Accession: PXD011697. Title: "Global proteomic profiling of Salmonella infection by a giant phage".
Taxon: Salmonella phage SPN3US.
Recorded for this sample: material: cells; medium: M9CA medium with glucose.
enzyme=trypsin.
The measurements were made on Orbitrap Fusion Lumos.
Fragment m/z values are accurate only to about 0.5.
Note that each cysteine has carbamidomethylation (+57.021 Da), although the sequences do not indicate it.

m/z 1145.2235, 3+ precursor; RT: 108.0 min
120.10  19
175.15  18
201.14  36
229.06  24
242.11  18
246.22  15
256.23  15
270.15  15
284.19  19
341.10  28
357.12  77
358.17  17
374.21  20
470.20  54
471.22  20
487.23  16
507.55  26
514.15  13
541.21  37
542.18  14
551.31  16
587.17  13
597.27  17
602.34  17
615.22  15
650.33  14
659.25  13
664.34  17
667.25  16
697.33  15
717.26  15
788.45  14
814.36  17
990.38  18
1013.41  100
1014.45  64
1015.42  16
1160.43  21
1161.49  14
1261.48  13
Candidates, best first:
1) DIQLASGELEPWFTTVANEATFPQADVEQAR [almost certain]
Modified residues: none
Elemental formula: C152H229N39O52
Calculated monoisotopic mass: 3432.6474 Da
Explained intensity: 68%
Bonds covered: 13 of 30
Precursor neutral mass: 3432.649 Da
Fragment assignments:
120.10  19 imm. F
175.15  18 y1
201.14  36 a2
229.06  24 b2
242.11  18 ?
246.22  15 y2
256.23  15 ?
270.15  15 ?
284.19  19 ?
341.10  28 ?
357.12  77 b3
358.17  17 b3 M+1
374.21  20 y3
470.20  54 b4
471.22  20 b4 M+1
487.23  16 ?
507.55  26 ?
514.15  13 ?
541.21  37 b5
542.18  14 b5 M+1
551.31  16 ?
587.17  13 ?
597.27  17 ?
602.34  17 y5
615.22  15 ?
650.33  14 ?
659.25  13 ?
664.34  17 ?
667.25  16 b7-H2O
697.33  15 ?
717.26  15 y6
788.45  14 y7 or y14++
814.36  17 b8
990.38  18 ?
1013.41  100 y9
1014.45  64 y9 M+1
1015.42  16 ?
1160.43  21 y10
1161.49  14 y10 M+1
1261.48  13 y11